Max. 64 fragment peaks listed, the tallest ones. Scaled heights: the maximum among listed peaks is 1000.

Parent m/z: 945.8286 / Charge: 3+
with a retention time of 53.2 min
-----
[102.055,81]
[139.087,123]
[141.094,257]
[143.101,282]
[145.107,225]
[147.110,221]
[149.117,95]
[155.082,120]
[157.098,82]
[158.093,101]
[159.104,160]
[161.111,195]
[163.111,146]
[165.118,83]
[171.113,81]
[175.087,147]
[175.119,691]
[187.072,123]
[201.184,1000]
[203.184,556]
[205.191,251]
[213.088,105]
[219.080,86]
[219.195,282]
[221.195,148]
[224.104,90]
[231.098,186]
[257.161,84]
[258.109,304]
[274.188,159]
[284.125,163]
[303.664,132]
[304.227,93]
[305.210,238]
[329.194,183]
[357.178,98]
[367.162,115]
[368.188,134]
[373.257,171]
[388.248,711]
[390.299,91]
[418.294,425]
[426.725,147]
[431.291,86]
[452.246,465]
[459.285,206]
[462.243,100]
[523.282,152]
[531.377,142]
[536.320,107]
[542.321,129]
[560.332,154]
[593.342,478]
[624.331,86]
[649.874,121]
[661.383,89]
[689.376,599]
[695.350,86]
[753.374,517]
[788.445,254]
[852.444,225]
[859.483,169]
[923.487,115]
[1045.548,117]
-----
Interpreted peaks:
y1	175.119
y2	274.188
y3	373.257
y4	536.320
y5	593.342
b1	452.246
b2	523.282
b3	624.331
b4	753.374
b5	852.444
b6	923.487
y1-NH3	158.093
y2-NH3	257.161
b2-CH4SO	459.285
b3-CH4SO	560.332
b4-CH4SO	689.376
b5-CH4SO	788.445
b6-CH4SO	859.483
b8-CH4SO	1045.548
int AAD	258.109
int VAAD	357.178
immonium E	102.055
whole tag	305.210
Leading candidate: [+304.2054]-M[+15.9949]ATEVAADALGEEW[+15.9949]K[+304.2054]GYVVR, favoured
Precursor neutral mass: 2834.464 Da

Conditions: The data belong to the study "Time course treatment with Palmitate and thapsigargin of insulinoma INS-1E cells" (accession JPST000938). organism=Rattus rattus. Experimental condition: material: INS-1E insulinoma cells; strain: INS-1E. Protein cleavage by trypsin. Instrument used: LTQ Orbitrap Velos. Fragmentation used: HCD.